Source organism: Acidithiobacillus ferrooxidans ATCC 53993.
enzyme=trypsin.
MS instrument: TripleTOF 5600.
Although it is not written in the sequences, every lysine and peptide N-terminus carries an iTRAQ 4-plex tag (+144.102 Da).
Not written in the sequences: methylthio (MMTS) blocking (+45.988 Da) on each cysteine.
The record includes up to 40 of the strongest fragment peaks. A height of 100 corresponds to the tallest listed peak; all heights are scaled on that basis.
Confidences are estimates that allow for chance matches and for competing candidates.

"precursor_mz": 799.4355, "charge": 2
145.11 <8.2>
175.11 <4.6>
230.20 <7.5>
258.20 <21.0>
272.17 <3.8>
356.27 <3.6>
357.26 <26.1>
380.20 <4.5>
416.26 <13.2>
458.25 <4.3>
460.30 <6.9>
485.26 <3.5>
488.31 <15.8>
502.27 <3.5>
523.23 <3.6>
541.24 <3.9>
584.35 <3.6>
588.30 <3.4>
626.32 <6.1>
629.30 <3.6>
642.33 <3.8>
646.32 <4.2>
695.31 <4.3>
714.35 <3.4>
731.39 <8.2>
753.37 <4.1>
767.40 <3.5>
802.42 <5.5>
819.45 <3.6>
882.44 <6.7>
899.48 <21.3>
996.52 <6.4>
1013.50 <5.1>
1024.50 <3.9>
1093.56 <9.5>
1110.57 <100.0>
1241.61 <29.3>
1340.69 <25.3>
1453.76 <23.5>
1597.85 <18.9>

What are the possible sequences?
LVMPNPAWEGIAR [99%]

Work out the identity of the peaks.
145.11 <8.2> whole tag
175.11 <4.6> ?
230.20 <7.5> a1
258.20 <21.0> b1
272.17 <3.8> ?
356.27 <3.6> ?
357.26 <26.1> b2
380.20 <4.5> ?
416.26 <13.2> y4
458.25 <4.3> ?
460.30 <6.9> ?
485.26 <3.5> ?
488.31 <15.8> b3
502.27 <3.5> ?
523.23 <3.6> ?
541.24 <3.9> ?
584.35 <3.6> ?
588.30 <3.4> ?
626.32 <6.1> ?
629.30 <3.6> ?
642.33 <3.8> ?
646.32 <4.2> ?
695.31 <4.3> ?
714.35 <3.4> y6-NH3
731.39 <8.2> y6
753.37 <4.1> ?
767.40 <3.5> ?
802.42 <5.5> y7
819.45 <3.6> ?
882.44 <6.7> y8-NH3
899.48 <21.3> y8
996.52 <6.4> ?
1013.50 <5.1> y9
1024.50 <3.9> ?
1093.56 <9.5> y10-NH3
1110.57 <100.0> y10
1241.61 <29.3> y11
1340.69 <25.3> y12
1453.76 <23.5> ?
1597.85 <18.9> ?

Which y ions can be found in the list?
y4, y6, y7, y8, y9, y10, y11 and y12.

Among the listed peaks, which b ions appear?
b1, b2 and b3.

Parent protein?
ABC transporter substrate-binding protein (DN052_12975, A0A2W1KD37), residues 201 to 213.